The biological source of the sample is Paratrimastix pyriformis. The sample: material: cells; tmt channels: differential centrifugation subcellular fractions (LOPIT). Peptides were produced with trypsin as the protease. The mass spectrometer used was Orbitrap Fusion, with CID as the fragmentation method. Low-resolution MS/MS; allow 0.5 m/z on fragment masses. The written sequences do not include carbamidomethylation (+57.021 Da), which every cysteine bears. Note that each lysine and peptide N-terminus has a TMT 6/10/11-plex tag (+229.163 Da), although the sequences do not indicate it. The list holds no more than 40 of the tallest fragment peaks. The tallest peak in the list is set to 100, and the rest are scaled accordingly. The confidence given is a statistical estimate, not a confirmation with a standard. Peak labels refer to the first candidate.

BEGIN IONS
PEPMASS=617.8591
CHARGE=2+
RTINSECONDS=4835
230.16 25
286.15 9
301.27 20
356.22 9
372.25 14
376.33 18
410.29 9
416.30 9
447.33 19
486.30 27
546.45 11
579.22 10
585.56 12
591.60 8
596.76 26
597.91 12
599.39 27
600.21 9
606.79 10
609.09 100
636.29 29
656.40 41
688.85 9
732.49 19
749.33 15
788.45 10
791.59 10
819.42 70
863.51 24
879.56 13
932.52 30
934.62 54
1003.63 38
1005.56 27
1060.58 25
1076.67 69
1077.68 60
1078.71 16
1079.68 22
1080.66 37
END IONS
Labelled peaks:
416.30,y4
579.22,y5
636.29,y6
749.33,y7
863.51,y8
934.62,y9
301.27,b1
372.25,b2
486.30,b3
599.39,b4
656.40,b5
819.42,b6
932.52,b7
1003.63,b8
1060.58,b9
286.15,y3-NH3
609.09,precursor-H2O++
600.21,b4 isotope
Interpretation: AANLGYLAGR [confident]
Modified residues: only the fixed ones
Theoretical neutral mass: 1233.7033 Da
Cleavages seen: 9 of 9
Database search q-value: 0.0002
Order taken from the database: none